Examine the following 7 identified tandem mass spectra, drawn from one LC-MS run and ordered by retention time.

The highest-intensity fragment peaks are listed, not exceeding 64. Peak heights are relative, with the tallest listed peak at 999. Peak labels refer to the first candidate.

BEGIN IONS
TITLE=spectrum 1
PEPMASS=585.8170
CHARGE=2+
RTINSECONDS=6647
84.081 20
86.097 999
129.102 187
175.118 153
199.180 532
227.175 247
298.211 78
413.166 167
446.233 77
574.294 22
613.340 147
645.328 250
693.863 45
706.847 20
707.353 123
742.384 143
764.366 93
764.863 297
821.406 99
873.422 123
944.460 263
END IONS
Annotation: y1 +R (175.118), y6 (613.340), y7 +E (742.384), y8 +M (873.422), y9 +A (944.460), b2 +LL (227.175), b3 +A (298.211), a2 (199.180), immonium L/I (86.097)
Sequence: LLAMEGVNPAR
P(correct): 99%
Precursor error: -2.8 ppm
Residues the ladder does not order: G6-A10

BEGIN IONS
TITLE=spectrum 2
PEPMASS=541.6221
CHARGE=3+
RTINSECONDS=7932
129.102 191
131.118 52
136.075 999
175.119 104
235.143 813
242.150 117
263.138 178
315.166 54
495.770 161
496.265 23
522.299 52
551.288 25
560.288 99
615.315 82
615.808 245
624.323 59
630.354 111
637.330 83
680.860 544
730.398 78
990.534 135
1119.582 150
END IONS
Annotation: y1 +R (175.119), y4 +LSF (522.299), y5 +D (637.330), y9 (990.534), y9 2+ (495.770), y10 +E (1119.582), y10 2+ (560.288), y11 2+ +Q (624.323), y12 2+ +L (680.860), y13 2+ +V (730.398), b2 +YV (263.138), b10 2+ (551.288), y11-NH3 2+ (615.808), b5-H2O (615.315), a2 (235.143), internal LQ (242.150), internal AKD (315.166), immonium Y (136.075)
Sequence: YVLQEGPAKDLSFR
P(correct): 95%
Lower-ranked matches: YVIQEGPAKDLSFR, probability 5%
Precursor error: -1.2 ppm
Residues the ladder does not order: G6-K9, L11-F13

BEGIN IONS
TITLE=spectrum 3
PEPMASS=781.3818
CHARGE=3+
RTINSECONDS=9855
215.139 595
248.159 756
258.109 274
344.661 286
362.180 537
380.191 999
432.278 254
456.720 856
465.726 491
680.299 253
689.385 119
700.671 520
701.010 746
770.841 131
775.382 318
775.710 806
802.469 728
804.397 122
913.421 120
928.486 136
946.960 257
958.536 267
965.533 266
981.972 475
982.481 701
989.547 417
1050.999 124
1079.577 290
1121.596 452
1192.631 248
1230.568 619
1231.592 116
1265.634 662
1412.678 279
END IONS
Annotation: y2 +TK (248.159), y4 +AL (432.278), y6 +QE (689.385), y7 +L (802.469), y8 +Y (965.533), y9 +N (1079.577), y11 +GE (1265.634), y12 +F (1412.678), y18 2+ (981.972), y19 3+ +H (700.671), b3 +EIH (380.191), b9 2+ (465.726), b14 2+ (770.841), b3-H2O (362.180), b9-H2O 2+ (456.720), b13-H2O 2+ (680.299), a2 (215.139), precursor-H2O 3+ (775.382), precursor-NH3 3+ (775.710), internal QE (258.109), y19 3+ isotope (701.010), y18 2+ isotope (982.481)
Sequence: EIHAAGVHDFGENYLQEALTK
P(correct): 90%
Precursor error: -4.4 ppm
Residues the ladder does not order: E1-I2, A4-D9, G11-E12, Q16-E17, A18-L19, T20-K21

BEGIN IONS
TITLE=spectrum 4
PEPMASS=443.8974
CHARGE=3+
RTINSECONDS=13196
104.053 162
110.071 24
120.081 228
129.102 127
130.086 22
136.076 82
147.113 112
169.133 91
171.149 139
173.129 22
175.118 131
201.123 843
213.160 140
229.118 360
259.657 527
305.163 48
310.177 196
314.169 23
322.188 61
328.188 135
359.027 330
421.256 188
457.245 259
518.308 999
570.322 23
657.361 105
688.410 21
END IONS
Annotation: y1 +K (147.113), y2 +Y (310.177), y3 +F (457.245), y5 +SI (657.361), b2 +DL (229.118), b3 +V (328.188), y1-H2O (129.102), y1-NH3 (130.086), a2 (201.123), internal LV (213.160), internal VVD (314.169), immonium M (104.053), immonium F (120.081), immonium Y (136.076)
Sequence: DLVVDMSIFYK
P(correct): 99%
Precursor error: +1.3 ppm
Residues the ladder does not order: D1-L2, V4-M6, S7-I8

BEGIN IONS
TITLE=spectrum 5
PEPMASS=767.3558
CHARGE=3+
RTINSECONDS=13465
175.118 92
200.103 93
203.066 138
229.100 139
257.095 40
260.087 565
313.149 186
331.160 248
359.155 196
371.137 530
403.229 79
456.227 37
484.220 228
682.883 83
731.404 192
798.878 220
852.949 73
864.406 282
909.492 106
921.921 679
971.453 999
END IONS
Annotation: y1 +R (175.118), y3 +LD (403.229), y13 2+ (798.878), y14 2+ +M (864.406), y15 2+ +D (921.921), y16 2+ +V (971.453), b2 +SD (203.066), b3 +G (260.087), b4 +V (359.155), a4 (331.160)
Sequence: SDGVVDMSMLEFSIRDDLDR
P(correct): 90%
Precursor error: -0.2 ppm
Residues the ladder does not order: S1-D2, S8-D17, L18-D19

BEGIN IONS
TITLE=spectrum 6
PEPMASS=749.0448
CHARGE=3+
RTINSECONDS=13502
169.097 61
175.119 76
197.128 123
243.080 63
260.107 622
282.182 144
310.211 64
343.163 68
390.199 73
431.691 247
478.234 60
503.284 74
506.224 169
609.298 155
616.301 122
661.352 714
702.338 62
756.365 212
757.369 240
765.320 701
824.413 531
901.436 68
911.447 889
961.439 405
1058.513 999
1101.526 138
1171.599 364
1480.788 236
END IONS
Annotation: y3 +QDK (390.199), y4 +L (503.284), y6 +GT (661.352), y7 +Y (824.413), y8 +S (911.447), y9 +F (1058.513), y10 +L (1171.599), b2 +MQ (260.107), b7 (765.320), b9 +PV (961.439), b2-NH3 (243.080), internal PV (197.128), internal PVL (310.211), internal PSSA (343.163), internal PSSAY (506.224)
Sequence: MQPSSAYPVLLFSYGTLQDK
P(correct): 99%
Precursor error: -0.5 ppm
Residues the ladder does not order: M1-Q2, P3-Y7, P8-V9, G15-T16, Q18-K20

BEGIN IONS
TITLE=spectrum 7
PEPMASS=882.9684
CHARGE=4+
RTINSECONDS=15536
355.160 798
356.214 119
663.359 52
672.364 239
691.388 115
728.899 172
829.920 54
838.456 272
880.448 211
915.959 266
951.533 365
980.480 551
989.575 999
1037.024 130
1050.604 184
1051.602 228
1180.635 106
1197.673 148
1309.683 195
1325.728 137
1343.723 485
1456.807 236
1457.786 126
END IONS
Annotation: y6 (691.388), y7 +F (838.456), y8 +L (951.533), y9 +V (1050.604), y10 +F (1197.673), y12 +GA (1325.728), y15 2+ +SDM (829.920), y16 2+ +T (880.448), y17 2+ +A (915.959), y18 2+ +E (980.480), y19 2+ +I (1037.024), b10 (989.575), b14 (1343.723), b14 2+ (672.364), b15 +L (1456.807), b15 2+ (728.899), y10-NH3 (1180.635), b14-H2O 2+ (663.359), internal PAAD (355.160), internal LIE (356.214), y9 isotope (1051.602)
Sequence: LATISGHPLVPAADLIEATSDMGAFVLFSGMLKR
P(correct): 90%
Precursor error: -2.1 ppm
Residues the ladder does not order: L1-V10, P11-D14, S20-M22, G23-A24, S29-R34

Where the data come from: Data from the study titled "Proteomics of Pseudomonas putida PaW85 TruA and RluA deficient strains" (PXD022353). Source species: Pseudomonas putida KT2440. Sample details: strain: PaW85 (KT2440 isogenic); material: whole cells; genotype: rluA deletion; medium: M9 glucose + casamino acids; time: mid-log phase. Enzymatic digestion was performed using trypsin. MS instrument: LTQ Orbitrap XL.